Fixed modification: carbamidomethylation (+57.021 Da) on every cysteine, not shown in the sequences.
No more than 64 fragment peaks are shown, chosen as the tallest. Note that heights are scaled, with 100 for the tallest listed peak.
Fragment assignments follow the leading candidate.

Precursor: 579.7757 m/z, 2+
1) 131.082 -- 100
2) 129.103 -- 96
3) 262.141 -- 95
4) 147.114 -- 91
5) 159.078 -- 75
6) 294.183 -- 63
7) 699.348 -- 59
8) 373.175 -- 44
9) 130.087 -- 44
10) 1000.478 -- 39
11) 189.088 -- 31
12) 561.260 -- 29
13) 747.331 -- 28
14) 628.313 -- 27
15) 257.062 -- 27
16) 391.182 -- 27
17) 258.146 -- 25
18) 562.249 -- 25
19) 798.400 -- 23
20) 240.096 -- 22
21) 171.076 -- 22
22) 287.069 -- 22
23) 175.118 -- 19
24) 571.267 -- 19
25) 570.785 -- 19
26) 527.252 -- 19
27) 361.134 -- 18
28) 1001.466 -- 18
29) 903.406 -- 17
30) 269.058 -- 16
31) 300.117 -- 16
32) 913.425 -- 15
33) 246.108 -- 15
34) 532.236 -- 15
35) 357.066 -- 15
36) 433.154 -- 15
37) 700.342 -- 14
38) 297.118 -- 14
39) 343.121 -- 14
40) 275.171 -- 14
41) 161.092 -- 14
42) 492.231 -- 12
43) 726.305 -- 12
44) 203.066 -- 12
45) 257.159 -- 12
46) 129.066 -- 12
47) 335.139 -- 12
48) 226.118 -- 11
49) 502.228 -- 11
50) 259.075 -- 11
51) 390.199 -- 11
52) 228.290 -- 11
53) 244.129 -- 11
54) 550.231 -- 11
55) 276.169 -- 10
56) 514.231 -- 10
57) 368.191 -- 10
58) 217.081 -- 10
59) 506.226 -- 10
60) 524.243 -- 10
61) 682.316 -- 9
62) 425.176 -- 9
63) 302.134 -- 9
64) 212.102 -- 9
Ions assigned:
- 147.11: y1 +K
- 275.17: y2 +Q
- 390.20: y3 +D
- 527.25: y4 +H
- 628.31: y5 +T
- 699.35: y6 +A
- 798.40: y7 +V
- 913.43: y8 +D
- 1000.48: y9 +S
- 159.08: b2 +SA
- 246.11: b3 +S
- 361.13: b4 +D
- 129.10: y1-H2O
- 130.09: y1-NH3
- 257.16: y2-H2O
- 258.15: y2-NH3
- 373.18: y3-NH3
- 682.32: y6-NH3
- 492.23: y9-NH3++
- 343.12: b4-H2O
- 131.08: a2
- 571.27: precursor-NH3++
- 203.07: internal SD
- 302.13: internal SDV
- 425.18: internal ATHD
Proposed sequence: SASDVATHDQK (99%)
Chemical formula: C46H75N15O20; Mass error: +4.8 ppm; Backbone bonds with an ion: 9 of 10; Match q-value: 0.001; Taxon: Bombyx mori; Termini: one end was not made by the enzyme

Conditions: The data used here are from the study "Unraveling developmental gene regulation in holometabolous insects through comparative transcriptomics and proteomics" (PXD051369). The analysed material came from Bombyx mori. Sample details: material: whole animal; time: egg, freshly laid (white); stage: egg. The protease used was trypsin. Recorded with HCD fragmentation (instrument: Orbitrap Exploris 480).